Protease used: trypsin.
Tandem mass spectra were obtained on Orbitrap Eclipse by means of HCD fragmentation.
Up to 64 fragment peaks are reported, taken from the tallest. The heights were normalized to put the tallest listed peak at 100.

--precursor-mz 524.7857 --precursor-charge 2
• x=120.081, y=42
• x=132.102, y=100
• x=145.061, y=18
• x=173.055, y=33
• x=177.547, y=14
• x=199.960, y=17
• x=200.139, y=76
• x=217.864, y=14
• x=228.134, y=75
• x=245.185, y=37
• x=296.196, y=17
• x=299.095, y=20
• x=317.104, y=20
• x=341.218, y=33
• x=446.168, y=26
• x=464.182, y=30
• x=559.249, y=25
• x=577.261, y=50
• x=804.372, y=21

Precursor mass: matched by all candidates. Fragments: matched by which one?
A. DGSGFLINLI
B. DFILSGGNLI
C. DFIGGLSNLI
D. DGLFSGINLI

Option A: DGSGFLINLI. b and y ion matches: 6 for A, 2 for B, 2 for C and 4 for D.

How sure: secure, 99%
What each peak is:
m/z 132.102: y1
m/z 200.139: internal IN-CO
m/z 228.134: internal IN
m/z 577.261: b6
m/z 120.081: imm F
m/z 245.185: y2
m/z 341.218: y3-H2O
m/z 173.055: b2
m/z 464.182: b5
m/z 446.168: b5-H2O
m/z 559.249: b6-H2O
m/z 317.104: b4
m/z 299.095: b4-H2O
m/z 145.061: a2